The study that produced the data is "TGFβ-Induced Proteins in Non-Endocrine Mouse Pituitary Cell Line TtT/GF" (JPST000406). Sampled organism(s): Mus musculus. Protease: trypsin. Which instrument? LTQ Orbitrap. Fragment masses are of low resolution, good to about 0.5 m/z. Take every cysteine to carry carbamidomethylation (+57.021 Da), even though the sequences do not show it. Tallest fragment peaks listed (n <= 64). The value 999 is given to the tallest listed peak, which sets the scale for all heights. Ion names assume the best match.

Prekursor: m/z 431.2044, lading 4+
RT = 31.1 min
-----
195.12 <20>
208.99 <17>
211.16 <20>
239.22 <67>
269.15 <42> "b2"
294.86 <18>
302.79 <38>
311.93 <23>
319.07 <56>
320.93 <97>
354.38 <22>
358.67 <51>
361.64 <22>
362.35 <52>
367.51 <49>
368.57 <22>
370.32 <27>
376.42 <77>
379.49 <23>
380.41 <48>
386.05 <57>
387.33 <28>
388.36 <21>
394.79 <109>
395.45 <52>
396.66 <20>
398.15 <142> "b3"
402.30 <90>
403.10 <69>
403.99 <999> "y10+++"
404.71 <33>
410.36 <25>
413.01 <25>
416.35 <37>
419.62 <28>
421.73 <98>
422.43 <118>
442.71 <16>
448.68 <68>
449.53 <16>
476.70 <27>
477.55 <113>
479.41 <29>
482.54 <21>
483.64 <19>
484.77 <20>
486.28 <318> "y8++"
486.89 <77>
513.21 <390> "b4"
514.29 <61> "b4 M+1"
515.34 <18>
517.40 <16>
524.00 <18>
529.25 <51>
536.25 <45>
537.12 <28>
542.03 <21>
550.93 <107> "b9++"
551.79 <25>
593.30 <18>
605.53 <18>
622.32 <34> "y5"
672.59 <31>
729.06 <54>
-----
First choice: HMEDTHPDHQDILK(+6.02) (very strong, 99%)
Molecular formula: C66[13C]6H110N22O25S | Calculated monoisotopic mass: 1720.7934 Da | Mass error: -2.9 ppm | Bonds covered: 5 of 13 | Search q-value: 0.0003 | Protein match: Rho guanine nucleotide exchange factor 6 (Arhgef6, Q8K4I3) | Protein's organism: Mus musculus | Order taken from the database: H1-M2, T5-H6, P7-H9, Q10-K14